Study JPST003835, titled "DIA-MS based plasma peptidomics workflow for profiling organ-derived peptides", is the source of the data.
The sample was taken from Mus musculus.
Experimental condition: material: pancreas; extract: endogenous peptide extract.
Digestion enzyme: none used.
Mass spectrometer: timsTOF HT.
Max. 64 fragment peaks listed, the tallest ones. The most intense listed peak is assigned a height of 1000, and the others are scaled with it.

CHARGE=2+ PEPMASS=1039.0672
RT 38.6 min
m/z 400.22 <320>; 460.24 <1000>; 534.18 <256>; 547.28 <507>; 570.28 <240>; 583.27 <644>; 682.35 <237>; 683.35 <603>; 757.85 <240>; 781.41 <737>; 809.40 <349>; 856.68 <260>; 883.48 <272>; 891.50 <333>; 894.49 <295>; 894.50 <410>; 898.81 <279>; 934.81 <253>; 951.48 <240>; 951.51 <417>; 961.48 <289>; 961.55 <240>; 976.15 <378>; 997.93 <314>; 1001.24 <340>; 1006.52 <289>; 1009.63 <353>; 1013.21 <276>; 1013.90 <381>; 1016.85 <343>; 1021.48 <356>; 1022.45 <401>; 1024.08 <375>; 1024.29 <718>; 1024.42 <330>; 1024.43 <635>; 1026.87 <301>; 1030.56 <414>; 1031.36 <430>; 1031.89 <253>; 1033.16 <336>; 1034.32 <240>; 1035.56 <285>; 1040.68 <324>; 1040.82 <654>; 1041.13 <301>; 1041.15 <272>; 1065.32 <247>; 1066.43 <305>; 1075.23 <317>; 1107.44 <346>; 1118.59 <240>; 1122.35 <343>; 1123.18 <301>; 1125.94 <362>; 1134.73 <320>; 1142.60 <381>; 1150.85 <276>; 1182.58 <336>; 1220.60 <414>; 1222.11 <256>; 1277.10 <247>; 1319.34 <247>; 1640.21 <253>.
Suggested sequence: (pyro)-QEKVDVVLGPIQLQSPSKE, 90%
PTMs: cyclisation to pyroglutamate on the N-terminus; Chemical formula: C92H153N23O31; Mass error: +4.6 ppm; Matched intensity: 17%; Backbone bonds with an ion: 6 of 18; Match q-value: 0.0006; Protein match: Scavenger receptor cysteine-rich domain-containing protein DMBT1 (Dmbt1, Q60997); Location: 2008-2026; Neutral mass: 2076.120 Da; Residues whose order the peaks leave open: Q1-D5, P10-S15, P16-E19
Matched peaks:
* 460.24 = y4+
* 583.27 = b5+
* 682.35 = b6+
* 781.41 = b7+
* 894.50 = b8+
* 951.51 = b9+
* 1030.56 = precursor-NH3++